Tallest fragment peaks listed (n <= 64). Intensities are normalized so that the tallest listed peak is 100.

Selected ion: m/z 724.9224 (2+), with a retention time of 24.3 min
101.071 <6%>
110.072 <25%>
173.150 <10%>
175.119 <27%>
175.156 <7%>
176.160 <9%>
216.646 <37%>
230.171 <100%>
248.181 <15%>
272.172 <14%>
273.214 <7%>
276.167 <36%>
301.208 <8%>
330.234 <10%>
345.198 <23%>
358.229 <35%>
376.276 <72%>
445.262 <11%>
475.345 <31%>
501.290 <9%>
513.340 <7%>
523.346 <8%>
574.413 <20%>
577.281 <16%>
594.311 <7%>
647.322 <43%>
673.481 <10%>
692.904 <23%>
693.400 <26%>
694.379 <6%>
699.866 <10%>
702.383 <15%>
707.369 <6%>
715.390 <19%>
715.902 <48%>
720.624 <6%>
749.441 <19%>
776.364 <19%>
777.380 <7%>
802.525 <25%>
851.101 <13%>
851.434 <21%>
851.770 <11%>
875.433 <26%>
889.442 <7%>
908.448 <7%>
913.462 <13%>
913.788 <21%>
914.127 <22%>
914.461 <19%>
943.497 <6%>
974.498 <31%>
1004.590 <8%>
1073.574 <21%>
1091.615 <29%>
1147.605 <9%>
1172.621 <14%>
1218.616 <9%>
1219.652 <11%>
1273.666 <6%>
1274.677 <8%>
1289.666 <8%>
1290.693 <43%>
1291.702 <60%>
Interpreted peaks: Q immonium = 101.07, intact tag = 230.17, a1 = 330.23, b1 = 358.23, y1 = 376.28, b2 = 445.26, y2 = 475.35, y3 = 574.41, b4 = 647.32, y4 = 673.48, b5 = 776.36, y5 = 802.53, b6 = 875.43, b7 = 974.50, y7 = 1004.59, b8 = 1073.57, y8 = 1091.62
Likeliest peptide: [TMT6plex]-QSSDEVVVK[TMT6plex] 99%
Modified residues: a TMT 6/10/11-plex tag on the N-terminus and a TMT 6/10/11-plex tag on K9 | Calculated monoisotopic mass: 1447.8288 Da | Error: +1.0 ppm | Cleavages seen: 7 of 8 | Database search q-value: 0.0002 | Species: Rattus norvegicus | Measured neutral mass: 1447.830 Da | Order not shown by the fragments: S3-D4

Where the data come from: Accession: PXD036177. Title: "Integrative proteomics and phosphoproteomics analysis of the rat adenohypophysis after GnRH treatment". The sample was obtained from Rattus norvegicus. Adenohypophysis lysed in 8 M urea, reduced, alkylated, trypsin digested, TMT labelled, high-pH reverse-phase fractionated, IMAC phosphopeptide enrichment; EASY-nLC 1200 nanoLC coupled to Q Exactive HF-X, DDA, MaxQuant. Protein digestion was performed with trypsin. Frag. method: HCD.